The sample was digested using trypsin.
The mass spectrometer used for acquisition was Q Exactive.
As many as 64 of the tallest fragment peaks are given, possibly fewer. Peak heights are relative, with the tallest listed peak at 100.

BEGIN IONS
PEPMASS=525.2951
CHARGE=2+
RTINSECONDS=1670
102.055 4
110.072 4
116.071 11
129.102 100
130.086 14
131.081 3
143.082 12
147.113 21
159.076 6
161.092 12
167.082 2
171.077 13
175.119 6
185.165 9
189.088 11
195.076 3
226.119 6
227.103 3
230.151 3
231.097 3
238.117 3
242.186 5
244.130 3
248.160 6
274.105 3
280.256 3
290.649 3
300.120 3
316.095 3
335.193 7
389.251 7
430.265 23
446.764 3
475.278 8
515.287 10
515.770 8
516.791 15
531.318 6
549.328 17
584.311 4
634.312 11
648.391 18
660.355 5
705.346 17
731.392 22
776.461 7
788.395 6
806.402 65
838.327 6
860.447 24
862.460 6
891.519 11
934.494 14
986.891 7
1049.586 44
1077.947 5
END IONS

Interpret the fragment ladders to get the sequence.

Since the precursor at m/z 525.2951 has charge 2+, its neutral mass is 1048.576 Da.

Take water plus a proton (19.018) as the start and read the y series from the C-terminus:
y1 147.113: +128.095 = K
y2 248.160: +101.047 = T
y3 335.193: +87.033 = S
y5 549.328: +214.135 = a gap, perhaps L/I + T
y6 648.391: +99.063 = V
y8 891.519: +243.128 = a gap, perhaps D + K, or R + S
From the final y ion to the full peptide (MH+): 158.06 = a gap, perhaps A + S, or G + T

Beginning at a proton (1.007), read the b ions from the N-terminus:
b2 159.076: +158.069 = a gap, perhaps A + S, or G + T
b3 274.105: +115.029 = D

Given the precursor mass, the b ion at 274.105 and the y ion at 648.391 break bonds that are 128.09 apart: K

These steps get as far as {158.069}DKV{214.135}STK, leaving the gaps open.

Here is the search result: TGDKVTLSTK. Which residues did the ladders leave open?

158.069: TG, 158.069 by calculation
214.135: TL, 214.132 by calculation
The peptide's calculated mass is 1048.576 Da.

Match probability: 99%
Fragment matches: 147.113: y1 | 248.160: y2 | 335.193: y3 | 549.328: y5 | 648.391: y6 | 891.519: y8 | 159.076: b2 | 274.105: b3 | 129.102: y1-H2O | 130.086: y1-NH3 | 230.151: y2-H2O | 430.265: y4-H2O | 531.318: y5-H2O | 131.081: a2 | 1049.586: precursor